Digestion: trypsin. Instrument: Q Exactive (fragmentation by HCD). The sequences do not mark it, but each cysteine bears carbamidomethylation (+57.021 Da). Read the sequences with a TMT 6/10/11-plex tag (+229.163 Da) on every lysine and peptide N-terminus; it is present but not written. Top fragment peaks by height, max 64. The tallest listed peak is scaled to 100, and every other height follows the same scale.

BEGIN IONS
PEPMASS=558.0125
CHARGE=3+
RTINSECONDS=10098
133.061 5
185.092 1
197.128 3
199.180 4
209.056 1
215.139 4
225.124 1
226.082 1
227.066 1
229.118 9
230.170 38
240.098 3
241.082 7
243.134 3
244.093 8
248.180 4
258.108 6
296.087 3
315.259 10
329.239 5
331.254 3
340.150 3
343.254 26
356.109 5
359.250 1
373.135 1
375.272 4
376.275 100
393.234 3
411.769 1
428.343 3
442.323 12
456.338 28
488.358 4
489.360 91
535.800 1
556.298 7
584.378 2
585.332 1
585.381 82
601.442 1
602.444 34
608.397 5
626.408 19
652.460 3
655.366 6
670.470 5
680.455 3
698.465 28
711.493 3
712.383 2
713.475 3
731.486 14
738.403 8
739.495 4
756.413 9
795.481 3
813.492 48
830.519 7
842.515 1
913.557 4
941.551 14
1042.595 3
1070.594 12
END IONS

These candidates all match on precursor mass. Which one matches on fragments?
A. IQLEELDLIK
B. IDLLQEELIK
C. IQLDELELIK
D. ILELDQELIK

Which one? D, ILELDQELIK.

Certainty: 0.99
Peak assignments:
376.28	y1 +K
489.36	y2 +I
602.44	y3 +L
731.49	y4 +E
343.25	b1 +I
456.34	b2 +L
585.38	b3 +E
698.47	b4 +L
813.49	b5 +D
941.55	b6 +Q
1070.59	b7 +E
359.25	y1-NH3
713.48	y4-H2O
842.52	y5-NH3
680.46	b4-H2O
795.48	b5-H2O
315.26	a1
428.34	a2
670.47	a4
913.56	a6
1042.60	a7
215.14	LE-CO internal
225.12	LE-H2O internal
229.12	LD internal
240.10	QE-H2O internal
243.13	LE internal
244.09	DQ internal
258.11	QE internal
373.14	DQE internal
230.17	cleaved tag